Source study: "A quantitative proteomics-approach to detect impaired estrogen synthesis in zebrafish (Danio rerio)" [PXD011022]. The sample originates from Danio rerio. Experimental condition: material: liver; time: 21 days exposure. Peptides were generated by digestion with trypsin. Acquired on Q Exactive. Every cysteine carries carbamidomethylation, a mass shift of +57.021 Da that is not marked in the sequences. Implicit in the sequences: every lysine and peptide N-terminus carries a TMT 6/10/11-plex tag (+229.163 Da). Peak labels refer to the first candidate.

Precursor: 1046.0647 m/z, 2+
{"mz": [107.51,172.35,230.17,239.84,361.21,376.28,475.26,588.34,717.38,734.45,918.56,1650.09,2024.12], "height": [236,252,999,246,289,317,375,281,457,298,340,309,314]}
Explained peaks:
  230.17 whole tag
  361.21 b1+
  376.28 y1+
  475.26 b2+
  588.34 b3+
  717.38 b4+
  734.45 y4+
  918.56 y6+
Hits:
1) MNLEQVNDAINLMK (prob. 99%)
Mods: only the fixed ones | Elemental formula: C84[13C]8H157N21[15N]2O27S2 | Precursor error: -5.8 ppm | Matched intensity: 71% | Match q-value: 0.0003 | Observed mass: 2090.115 Da